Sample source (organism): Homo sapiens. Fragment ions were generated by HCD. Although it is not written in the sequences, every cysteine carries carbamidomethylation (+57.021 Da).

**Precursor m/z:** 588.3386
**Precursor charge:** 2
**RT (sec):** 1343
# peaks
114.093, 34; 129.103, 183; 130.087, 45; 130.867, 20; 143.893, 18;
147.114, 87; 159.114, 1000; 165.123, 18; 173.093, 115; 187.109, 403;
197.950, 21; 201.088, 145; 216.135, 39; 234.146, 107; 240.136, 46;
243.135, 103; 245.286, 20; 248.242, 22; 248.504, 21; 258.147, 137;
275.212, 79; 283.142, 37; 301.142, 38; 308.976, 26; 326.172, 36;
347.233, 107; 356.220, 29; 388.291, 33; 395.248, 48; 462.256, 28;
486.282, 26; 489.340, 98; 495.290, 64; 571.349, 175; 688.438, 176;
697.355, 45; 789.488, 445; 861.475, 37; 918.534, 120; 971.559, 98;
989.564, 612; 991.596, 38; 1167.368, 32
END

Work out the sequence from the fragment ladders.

A precursor at m/z 588.3386 with charge 2+ means a neutral mass of 1174.663 Da.

y series, C-terminal end first, starting from the mass of water plus a proton (19.018):
y1 147.114: +128.096 = K
y2 275.212: +128.098 = K
y3 388.291: +113.079 = L/I
y4 489.340: +101.049 = T
y6 688.438: +199.098 = a gap (could be A + Q, in either order)
y7 789.488: +101.050 = T
y8 918.534: +129.046 = E
y9 989.564: +71.030 = A
Subtract the last y ion from the whole peptide (MH+): 186.11 = a gap (could be S + V, in either order)

b series, reading in from the N-terminus, initial value a proton (1.007):
b2 187.109: +186.102 = a gap (could be S + V, in either order)
b3 258.147: +71.038 = A

Reading, N- to C-terminus: <gap 186.102>AET<gap 199.098>TLKK (unresolved stretches are given as masses). I and L are not distinguished.

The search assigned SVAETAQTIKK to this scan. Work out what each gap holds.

Gap 186.102 -> SV (186.100)
Gap 199.098 -> AQ (199.096)
Its calculated mass is 1174.656 Da, and the precursor gives 1174.663.

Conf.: 99%
Labelled peaks: 159.11 a2 | 989.56 y9 | 789.49 y7 | 187.11 b2 | 129.10 y1-18 | 688.44 y6 | 201.09 int. AE | 258.15 b3 | 918.53 y8 | 173.09 int. TA | 489.34 y4 | 971.56 y9-18 | 147.11 y1 | 275.21 y2 | 495.29 y9^2 | 395.25 y7^2 | 240.14 b3-18 | 130.09 y1-17 | 388.29 y3 | 486.28 y9-18^2